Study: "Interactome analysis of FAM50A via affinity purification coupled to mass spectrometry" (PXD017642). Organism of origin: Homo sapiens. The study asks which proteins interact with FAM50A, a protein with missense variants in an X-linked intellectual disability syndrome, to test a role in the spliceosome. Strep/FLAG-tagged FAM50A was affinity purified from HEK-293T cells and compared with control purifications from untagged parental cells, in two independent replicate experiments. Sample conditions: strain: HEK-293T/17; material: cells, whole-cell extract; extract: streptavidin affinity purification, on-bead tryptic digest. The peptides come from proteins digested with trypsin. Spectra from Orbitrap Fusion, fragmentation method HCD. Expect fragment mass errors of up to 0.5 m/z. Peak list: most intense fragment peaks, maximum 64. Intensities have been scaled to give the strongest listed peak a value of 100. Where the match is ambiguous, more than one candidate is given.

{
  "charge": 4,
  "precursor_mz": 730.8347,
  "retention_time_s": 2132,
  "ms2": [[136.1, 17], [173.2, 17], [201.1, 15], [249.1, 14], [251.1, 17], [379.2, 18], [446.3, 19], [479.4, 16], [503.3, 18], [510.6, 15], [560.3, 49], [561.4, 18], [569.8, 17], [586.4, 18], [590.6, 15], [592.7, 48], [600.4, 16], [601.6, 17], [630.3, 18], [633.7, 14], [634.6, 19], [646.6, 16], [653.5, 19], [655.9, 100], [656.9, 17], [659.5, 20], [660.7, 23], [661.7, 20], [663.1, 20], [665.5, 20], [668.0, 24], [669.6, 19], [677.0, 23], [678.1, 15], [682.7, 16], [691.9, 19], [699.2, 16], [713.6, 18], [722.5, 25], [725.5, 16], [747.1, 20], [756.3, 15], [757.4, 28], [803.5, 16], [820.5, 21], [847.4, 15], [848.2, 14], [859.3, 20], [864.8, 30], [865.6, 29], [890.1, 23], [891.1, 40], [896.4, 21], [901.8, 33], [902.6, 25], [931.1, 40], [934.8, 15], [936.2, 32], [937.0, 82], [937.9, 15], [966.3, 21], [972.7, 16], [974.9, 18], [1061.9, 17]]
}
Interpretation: LSQNSMHSSPASSNYQQ(deam)TTISHSPSSR
ID confidence: tentative
Runners-up: LSQNSMHSSPASSNYQ(deam)QTTISHSPSSR - doubtful; LSQNSMHSSPASSN(deam)YQQTTISHSPSSR - doubtful
The fragments leave the site open.
Protein's organism: Homo sapiens
Peak labels, taking the likeliest candidate: imm. Y = 136.1 | a2 = 173.2 | b2 = 201.1 | y7++ = 379.2 | y4 = 446.3 | y12++ = 665.5 | y13++ = 747.1 | y7 = 757.4 | y15++ = 847.4 | y16++ = 891.1 | y18++ = 974.9 | y20++ = 1061.9